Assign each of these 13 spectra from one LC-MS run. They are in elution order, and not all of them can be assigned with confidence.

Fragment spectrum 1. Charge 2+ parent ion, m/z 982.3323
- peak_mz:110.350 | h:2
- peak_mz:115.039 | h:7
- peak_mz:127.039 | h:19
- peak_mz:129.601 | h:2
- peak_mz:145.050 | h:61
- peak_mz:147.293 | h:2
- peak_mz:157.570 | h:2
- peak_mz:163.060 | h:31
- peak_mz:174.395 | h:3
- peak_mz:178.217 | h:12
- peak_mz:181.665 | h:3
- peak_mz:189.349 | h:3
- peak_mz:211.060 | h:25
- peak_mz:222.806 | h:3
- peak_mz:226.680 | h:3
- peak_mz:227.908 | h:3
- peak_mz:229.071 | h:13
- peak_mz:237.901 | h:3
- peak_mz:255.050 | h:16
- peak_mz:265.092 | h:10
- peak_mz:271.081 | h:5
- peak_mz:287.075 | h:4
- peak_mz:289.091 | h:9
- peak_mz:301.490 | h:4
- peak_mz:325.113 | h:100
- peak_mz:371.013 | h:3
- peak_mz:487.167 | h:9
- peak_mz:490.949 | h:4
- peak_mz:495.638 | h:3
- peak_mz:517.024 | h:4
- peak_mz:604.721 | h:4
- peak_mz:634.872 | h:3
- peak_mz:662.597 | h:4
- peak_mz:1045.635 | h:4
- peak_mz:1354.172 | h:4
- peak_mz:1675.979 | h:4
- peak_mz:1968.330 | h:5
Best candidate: no confident match

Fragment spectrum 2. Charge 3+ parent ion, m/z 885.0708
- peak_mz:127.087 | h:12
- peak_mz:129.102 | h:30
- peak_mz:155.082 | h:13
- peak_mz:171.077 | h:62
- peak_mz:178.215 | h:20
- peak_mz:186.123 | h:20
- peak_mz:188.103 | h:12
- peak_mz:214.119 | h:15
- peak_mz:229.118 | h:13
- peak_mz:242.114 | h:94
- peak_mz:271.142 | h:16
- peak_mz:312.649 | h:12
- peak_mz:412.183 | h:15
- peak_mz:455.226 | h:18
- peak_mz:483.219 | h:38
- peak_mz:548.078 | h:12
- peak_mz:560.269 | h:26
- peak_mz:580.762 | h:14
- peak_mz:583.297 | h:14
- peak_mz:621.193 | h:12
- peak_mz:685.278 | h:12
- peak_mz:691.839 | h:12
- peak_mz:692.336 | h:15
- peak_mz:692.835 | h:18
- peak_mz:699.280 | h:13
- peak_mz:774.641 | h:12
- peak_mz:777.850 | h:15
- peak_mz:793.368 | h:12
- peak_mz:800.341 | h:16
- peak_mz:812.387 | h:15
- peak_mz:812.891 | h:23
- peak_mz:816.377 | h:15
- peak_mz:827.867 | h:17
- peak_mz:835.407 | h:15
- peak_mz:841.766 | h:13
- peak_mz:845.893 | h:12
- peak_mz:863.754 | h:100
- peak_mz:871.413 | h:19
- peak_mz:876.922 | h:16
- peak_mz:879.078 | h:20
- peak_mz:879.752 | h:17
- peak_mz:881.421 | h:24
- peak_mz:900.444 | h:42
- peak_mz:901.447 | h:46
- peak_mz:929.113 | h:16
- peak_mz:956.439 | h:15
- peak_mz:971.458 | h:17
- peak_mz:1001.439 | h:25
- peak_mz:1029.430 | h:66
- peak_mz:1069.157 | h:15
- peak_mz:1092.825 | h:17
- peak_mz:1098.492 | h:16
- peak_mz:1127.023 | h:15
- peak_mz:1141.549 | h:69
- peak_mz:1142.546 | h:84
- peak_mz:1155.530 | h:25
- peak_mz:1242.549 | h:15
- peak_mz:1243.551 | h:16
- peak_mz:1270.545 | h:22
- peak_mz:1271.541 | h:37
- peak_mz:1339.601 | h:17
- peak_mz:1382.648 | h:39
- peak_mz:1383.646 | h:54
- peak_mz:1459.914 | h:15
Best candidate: unassigned

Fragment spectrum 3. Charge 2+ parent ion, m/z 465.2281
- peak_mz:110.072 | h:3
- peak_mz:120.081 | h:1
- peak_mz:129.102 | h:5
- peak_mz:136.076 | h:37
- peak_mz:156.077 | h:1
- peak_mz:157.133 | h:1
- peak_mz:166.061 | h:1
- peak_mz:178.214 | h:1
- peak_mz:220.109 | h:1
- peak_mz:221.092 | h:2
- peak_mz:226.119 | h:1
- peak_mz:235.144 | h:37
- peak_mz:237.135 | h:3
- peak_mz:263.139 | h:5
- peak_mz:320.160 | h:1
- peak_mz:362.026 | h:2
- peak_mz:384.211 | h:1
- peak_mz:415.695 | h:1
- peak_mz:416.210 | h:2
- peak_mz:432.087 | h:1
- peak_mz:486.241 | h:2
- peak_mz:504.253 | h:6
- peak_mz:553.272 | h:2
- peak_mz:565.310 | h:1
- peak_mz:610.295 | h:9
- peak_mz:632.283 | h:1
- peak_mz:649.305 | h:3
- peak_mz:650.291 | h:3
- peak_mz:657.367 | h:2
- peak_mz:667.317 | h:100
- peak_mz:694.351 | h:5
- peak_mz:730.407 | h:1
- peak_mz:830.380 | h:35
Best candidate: VYGGTNRY
Match probability: 0.90
Explained peaks: 136.076 imm(Y) | 221.092 internal-YG | 235.144 a2 | 263.139 b2 | 320.160 b3 | 415.695 y7++ | 553.272 y4 | 610.295 y5 | 649.305 y6-H2O | 650.291 y6-NH3 | 667.317 y6 | 830.380 y7

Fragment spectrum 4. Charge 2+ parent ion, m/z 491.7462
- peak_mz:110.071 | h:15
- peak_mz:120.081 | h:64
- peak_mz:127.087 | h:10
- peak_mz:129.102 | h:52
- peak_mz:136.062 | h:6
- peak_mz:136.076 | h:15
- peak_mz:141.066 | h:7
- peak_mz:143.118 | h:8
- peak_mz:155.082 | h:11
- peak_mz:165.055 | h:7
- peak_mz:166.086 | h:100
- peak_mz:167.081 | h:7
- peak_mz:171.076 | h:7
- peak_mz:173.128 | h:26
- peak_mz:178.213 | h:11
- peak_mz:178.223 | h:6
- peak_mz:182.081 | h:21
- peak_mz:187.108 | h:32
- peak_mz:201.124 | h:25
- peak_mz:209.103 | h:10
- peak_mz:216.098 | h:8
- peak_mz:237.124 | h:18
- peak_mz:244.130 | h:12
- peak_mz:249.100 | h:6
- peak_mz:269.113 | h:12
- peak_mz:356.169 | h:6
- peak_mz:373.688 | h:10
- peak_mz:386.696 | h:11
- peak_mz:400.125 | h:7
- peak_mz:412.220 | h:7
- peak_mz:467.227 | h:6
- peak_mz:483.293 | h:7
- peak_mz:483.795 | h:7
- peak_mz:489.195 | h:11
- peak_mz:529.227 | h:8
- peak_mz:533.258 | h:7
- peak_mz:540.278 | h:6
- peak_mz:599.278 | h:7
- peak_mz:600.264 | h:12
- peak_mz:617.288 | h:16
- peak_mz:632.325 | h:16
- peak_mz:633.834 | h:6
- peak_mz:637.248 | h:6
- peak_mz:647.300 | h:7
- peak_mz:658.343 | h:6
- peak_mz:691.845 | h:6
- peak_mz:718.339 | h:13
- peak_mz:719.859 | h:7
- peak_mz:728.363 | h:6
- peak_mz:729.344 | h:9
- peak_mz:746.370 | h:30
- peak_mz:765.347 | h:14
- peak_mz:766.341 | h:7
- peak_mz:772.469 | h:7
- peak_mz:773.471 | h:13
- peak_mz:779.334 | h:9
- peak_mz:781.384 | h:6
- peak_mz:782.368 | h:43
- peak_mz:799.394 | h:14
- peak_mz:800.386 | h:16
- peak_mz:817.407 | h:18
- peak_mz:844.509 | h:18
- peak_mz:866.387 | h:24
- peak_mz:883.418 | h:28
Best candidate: VTKSTDNAF
Match probability: 0.85
Explained peaks: 120.081 imm(F) | 166.086 y1 | 173.128 a2 | 201.124 b2 | 237.124 y2 | 373.688 b7++ | 632.325 b6 | 637.248 y6-NH3 | 728.363 b7-H2O | 729.344 b7-NH3 | 746.370 b7 | 765.347 y7-NH3 | 782.368 y7 | 799.394 b8-H2O | 800.386 b8-NH3 | 817.407 b8 | 866.387 y8-NH3 | 883.418 y8

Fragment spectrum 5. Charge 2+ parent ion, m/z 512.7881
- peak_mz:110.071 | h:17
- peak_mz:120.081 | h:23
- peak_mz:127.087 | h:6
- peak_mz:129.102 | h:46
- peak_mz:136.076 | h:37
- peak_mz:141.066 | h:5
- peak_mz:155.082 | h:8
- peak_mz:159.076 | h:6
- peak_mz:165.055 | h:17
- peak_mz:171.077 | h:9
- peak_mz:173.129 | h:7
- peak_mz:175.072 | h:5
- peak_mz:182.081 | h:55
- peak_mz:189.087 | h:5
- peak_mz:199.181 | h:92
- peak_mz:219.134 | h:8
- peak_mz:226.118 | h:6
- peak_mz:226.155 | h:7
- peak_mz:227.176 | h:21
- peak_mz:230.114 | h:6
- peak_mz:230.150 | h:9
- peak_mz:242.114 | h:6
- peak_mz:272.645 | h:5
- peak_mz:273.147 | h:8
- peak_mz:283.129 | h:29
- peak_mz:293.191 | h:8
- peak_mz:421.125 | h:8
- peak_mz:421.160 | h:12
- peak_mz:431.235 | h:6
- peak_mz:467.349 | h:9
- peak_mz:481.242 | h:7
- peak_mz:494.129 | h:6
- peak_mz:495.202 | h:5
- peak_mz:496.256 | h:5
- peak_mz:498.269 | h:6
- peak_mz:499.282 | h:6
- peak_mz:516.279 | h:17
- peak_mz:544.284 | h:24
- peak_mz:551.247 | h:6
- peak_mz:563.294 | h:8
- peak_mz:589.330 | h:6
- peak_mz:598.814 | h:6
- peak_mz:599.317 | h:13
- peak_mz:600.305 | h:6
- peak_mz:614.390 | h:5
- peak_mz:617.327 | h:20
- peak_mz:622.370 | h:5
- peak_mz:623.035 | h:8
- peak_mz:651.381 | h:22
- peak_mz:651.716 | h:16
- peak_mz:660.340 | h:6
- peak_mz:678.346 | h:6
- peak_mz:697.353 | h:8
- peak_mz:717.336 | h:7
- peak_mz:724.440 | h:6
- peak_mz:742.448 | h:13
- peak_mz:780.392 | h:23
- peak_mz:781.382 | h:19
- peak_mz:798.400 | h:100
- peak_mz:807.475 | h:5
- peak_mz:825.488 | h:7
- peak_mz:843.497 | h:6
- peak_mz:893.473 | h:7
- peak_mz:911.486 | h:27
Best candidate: IITKGTQTY
Match probability: 0.98
Explained peaks: 136.076 imm(Y) | 141.066 internal-GT-H2O | 159.076 internal-GT | 182.081 y1 | 199.181 a2 | 227.176 b2 | 230.114 internal-TQ | 230.150 internal-TK | 283.129 y2 | 551.247 y5-H2O | 614.390 b6 | 697.353 y6 | 724.440 b7-H2O | 742.448 b7 | 780.392 y7-H2O | 781.382 y7-NH3 | 798.400 y7 | 825.488 b8-H2O | 843.497 b8 | 893.473 y8-H2O | 911.486 y8

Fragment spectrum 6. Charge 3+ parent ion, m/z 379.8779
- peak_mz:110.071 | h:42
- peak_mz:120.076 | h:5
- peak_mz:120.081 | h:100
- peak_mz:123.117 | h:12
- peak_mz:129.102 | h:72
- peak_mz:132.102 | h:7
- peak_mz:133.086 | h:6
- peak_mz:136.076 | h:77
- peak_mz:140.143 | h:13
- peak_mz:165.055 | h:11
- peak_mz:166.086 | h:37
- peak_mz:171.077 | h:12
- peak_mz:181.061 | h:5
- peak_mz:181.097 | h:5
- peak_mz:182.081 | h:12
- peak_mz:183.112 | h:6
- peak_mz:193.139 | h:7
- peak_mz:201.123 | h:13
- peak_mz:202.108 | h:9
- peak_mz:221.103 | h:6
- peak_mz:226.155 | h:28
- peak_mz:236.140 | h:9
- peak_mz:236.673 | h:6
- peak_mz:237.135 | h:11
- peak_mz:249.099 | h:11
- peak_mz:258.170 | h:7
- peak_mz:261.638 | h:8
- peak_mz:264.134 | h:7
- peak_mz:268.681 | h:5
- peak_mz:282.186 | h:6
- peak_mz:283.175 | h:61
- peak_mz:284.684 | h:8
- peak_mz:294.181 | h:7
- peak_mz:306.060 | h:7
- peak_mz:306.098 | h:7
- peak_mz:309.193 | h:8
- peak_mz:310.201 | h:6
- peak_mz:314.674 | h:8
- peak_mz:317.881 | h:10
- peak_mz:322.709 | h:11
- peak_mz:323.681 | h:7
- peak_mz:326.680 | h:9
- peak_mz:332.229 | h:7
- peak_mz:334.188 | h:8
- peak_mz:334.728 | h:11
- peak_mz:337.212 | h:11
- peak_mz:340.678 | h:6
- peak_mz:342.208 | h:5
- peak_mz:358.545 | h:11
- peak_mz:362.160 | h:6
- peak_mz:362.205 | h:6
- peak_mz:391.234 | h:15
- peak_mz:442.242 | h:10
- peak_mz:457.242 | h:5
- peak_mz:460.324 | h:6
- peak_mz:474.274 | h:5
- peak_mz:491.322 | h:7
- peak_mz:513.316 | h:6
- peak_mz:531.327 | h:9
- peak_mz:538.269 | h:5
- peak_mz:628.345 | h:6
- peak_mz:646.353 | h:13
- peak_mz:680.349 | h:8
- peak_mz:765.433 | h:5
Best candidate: unknown

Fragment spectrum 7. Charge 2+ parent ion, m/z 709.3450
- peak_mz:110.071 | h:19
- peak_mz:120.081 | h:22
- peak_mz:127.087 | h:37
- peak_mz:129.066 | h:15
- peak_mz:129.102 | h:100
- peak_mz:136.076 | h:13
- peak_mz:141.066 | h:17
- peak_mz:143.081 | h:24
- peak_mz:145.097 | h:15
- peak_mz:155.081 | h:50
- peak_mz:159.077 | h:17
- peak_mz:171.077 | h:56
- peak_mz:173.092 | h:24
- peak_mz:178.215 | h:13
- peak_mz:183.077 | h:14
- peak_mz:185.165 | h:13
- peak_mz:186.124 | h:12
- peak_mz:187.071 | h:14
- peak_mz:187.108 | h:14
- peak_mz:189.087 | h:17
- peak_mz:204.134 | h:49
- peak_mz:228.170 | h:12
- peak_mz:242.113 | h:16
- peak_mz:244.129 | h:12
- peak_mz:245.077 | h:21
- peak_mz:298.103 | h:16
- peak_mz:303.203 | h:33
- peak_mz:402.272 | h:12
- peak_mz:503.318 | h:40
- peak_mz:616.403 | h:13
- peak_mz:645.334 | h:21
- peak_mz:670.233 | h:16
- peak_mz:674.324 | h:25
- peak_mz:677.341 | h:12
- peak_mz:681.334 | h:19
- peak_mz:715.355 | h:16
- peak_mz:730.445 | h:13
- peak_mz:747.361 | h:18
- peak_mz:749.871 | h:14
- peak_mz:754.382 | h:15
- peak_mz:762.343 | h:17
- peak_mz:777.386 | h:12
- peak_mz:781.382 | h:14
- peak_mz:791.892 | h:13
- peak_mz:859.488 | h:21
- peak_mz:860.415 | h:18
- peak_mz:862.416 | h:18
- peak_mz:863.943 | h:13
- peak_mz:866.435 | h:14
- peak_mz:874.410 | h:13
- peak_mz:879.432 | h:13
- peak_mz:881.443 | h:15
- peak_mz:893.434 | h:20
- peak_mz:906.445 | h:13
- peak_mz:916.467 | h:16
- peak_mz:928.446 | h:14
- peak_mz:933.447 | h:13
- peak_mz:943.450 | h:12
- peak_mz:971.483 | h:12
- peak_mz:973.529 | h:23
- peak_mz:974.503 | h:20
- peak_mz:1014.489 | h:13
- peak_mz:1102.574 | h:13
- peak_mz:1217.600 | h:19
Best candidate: EADENENITVVKG
Match probability: 0.99
Explained peaks: 173.092 a2 | 183.077 b2-H2O | 186.124 y2-H2O | 187.108 y2-NH3 | 204.134 y2 | 298.103 b3-H2O | 303.203 y3 | 402.272 y4 | 503.318 y5 | 616.403 y6 | 670.233 b6-H2O | 730.445 y7 | 859.488 y8 | 973.529 y9 | 1102.574 y10 | 1217.600 y11

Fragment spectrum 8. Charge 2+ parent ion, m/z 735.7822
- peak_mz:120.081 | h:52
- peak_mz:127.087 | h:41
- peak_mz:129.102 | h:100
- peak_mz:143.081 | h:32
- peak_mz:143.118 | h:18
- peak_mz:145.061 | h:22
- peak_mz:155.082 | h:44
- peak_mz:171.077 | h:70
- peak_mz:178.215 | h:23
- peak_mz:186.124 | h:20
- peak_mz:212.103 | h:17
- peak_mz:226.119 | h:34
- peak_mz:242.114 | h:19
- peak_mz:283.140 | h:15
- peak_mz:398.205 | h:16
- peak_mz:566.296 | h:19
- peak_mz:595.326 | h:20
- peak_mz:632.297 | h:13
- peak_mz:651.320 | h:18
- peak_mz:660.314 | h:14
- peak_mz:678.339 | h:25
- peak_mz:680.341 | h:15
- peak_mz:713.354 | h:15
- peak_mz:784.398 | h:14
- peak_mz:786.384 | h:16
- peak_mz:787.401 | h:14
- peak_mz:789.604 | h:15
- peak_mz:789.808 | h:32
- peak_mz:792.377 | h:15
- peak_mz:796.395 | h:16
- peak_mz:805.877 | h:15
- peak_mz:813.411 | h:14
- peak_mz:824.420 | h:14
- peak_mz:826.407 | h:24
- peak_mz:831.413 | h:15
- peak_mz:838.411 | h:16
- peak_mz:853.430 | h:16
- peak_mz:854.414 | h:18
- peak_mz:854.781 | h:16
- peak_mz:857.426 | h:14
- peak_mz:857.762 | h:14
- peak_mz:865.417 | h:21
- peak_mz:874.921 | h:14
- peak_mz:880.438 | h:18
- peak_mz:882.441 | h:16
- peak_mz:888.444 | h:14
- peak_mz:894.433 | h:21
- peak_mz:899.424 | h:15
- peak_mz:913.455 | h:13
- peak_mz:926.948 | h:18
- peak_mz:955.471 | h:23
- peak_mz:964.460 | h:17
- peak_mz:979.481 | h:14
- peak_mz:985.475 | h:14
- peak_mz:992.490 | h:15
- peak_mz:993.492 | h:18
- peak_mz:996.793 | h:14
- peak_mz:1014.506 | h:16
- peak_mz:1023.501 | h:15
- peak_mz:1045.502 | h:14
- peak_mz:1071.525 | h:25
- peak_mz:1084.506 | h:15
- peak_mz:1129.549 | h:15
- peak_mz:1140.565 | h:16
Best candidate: not identified

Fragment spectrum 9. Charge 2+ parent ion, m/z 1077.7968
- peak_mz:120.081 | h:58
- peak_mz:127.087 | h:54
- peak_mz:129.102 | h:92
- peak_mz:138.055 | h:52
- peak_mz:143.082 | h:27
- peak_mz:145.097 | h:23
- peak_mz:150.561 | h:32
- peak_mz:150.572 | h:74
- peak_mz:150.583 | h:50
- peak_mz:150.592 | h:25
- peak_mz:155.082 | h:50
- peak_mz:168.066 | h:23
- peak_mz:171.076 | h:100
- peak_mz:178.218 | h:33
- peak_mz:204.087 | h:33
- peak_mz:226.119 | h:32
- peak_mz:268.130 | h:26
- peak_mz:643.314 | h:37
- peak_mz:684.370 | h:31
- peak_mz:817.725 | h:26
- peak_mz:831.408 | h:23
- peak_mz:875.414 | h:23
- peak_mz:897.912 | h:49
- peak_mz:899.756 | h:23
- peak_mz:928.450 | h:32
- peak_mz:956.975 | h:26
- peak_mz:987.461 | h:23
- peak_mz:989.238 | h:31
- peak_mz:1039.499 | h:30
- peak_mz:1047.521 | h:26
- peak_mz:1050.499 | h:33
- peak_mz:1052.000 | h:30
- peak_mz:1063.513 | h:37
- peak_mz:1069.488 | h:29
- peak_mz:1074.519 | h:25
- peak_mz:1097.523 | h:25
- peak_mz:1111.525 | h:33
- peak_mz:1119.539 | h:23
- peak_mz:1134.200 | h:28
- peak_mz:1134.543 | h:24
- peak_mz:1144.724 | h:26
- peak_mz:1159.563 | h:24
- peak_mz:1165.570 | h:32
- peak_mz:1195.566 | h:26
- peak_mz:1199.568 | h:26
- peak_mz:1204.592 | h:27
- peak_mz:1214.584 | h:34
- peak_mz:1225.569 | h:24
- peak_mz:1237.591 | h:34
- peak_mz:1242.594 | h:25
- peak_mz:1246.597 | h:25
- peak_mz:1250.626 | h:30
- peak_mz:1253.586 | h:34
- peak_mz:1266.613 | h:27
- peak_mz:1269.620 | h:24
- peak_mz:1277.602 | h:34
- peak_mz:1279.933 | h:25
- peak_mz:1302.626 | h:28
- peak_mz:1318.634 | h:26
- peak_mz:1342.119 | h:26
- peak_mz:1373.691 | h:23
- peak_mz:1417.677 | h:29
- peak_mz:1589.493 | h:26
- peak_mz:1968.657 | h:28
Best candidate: unidentified

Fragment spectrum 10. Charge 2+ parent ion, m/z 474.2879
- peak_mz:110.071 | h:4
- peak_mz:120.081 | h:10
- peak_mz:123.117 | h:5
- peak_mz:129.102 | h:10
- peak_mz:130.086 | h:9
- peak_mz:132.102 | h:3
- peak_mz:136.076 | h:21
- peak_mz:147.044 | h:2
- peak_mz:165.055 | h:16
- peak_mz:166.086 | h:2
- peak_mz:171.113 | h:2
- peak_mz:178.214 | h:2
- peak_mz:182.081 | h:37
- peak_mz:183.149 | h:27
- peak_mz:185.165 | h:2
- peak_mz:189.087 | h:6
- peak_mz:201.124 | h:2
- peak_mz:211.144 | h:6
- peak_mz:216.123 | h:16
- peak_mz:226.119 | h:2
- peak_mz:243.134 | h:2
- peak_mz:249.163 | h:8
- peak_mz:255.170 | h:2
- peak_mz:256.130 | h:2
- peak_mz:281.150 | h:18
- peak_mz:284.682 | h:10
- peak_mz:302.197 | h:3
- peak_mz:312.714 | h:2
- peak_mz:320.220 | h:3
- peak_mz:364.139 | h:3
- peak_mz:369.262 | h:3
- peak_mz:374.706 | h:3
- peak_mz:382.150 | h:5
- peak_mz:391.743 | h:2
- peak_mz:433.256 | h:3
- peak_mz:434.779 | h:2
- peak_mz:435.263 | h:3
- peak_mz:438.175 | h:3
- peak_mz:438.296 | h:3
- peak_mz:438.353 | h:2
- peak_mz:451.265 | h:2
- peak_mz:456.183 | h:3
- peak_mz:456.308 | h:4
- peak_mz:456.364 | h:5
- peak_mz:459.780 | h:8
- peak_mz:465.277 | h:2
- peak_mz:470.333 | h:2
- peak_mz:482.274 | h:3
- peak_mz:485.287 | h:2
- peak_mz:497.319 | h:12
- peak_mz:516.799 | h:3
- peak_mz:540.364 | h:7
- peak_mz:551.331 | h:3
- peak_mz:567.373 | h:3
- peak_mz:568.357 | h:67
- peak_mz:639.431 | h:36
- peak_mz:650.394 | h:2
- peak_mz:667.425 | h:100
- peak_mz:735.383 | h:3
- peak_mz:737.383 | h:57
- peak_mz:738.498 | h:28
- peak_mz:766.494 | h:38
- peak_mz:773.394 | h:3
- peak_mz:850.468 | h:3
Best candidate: RIVQAVVY
Match probability: 0.85
Explained peaks: 136.076 imm(Y) | 171.113 internal-AV | 182.081 y1 | 249.163 b4++ | 281.150 y2 | 284.682 b5++ | 369.262 b3 | 465.277 parent-H2O++ | 497.319 b4 | 540.364 a5 | 551.331 b5-NH3 | 568.357 b5 | 639.431 a6 | 650.394 b6-NH3 | 667.425 b6 | 738.498 a7 | 766.494 b7

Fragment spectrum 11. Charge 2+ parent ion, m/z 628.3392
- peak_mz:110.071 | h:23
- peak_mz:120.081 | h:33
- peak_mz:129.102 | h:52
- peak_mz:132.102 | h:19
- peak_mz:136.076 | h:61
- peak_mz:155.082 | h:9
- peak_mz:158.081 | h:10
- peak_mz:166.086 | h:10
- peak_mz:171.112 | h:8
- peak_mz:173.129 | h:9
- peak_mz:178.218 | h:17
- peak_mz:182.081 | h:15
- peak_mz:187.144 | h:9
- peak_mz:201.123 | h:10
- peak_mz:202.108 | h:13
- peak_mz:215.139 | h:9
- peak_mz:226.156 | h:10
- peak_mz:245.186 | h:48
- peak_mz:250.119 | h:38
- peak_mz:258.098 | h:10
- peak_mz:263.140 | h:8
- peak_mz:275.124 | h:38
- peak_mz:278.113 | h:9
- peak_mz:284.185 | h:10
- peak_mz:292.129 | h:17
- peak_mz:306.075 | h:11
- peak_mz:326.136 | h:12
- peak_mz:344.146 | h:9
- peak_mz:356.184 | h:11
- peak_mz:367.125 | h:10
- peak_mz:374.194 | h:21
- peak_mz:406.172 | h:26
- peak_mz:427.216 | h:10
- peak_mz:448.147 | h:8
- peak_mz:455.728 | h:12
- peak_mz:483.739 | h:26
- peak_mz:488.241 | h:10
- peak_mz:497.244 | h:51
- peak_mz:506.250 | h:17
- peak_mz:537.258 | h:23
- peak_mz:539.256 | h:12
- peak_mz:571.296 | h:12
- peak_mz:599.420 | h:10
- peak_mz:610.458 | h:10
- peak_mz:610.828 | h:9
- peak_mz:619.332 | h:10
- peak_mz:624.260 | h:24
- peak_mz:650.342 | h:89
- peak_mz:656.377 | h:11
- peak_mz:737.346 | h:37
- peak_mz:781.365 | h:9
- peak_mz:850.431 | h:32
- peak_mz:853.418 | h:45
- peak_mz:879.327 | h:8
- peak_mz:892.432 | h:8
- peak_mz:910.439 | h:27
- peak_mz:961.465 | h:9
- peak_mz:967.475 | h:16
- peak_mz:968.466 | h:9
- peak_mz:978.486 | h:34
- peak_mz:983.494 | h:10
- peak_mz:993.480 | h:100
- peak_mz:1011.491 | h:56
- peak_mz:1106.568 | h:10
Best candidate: not identified

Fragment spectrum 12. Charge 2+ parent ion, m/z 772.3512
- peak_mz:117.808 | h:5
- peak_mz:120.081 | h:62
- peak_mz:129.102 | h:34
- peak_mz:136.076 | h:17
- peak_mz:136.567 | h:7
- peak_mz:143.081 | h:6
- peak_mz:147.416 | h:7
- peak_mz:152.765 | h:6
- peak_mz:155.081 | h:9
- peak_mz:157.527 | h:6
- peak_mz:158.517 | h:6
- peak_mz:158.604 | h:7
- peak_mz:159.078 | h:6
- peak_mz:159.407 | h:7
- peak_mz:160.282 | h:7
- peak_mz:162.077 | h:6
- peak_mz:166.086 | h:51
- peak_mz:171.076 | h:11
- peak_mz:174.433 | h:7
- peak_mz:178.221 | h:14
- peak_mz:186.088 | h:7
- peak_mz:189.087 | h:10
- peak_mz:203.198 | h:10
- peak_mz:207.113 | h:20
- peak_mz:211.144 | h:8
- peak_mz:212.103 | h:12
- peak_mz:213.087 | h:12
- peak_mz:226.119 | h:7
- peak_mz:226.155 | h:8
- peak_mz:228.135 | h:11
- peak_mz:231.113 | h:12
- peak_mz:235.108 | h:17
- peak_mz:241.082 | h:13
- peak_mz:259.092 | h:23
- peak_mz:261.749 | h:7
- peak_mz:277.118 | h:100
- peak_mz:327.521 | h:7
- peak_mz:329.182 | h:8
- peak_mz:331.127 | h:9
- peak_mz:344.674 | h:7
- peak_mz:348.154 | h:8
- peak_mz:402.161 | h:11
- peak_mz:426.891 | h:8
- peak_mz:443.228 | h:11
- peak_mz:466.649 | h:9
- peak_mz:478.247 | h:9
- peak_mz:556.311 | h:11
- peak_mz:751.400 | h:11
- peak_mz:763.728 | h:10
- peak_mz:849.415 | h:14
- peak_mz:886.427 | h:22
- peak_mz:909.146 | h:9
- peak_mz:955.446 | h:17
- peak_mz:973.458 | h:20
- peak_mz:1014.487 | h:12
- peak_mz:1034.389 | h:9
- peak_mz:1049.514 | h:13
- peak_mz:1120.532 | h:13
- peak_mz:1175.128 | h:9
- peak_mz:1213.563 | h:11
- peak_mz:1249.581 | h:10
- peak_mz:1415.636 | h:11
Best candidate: DTNADKQLSFEEF
Match probability: 0.95
Explained peaks: 120.081 imm(F) | 166.086 y1 | 189.087 a2 | 277.118 y2-H2O | 329.182 internal-QLS | 331.127 b3 | 402.161 b4 | 443.228 internal-ADKQ | 886.427 b8 | 955.446 b9-H2O | 973.458 b9 | 1120.532 b10 | 1213.563 y10 | 1249.581 b11

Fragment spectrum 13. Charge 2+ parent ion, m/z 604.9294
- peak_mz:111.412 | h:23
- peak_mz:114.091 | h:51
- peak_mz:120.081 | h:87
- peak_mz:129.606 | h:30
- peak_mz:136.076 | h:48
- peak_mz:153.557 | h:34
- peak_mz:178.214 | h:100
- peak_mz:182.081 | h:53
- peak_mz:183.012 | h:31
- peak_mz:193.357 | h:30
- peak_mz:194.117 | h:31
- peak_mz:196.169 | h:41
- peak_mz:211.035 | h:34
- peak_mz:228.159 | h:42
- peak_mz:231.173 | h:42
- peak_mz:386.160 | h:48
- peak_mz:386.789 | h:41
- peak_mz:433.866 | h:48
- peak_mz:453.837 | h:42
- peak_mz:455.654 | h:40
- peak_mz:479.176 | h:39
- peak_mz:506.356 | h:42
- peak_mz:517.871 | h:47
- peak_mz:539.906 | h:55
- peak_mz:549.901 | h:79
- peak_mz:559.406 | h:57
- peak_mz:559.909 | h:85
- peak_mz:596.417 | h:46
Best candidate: unidentified

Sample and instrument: Sample species: Homo sapiens. Sample details: extract: HLA-I bound peptides (immunoprecipitation). Proteolytic digestion was not part of the sample preparation. Acquisition details: instrument Orbitrap Fusion Lumos, fragmentation HCD.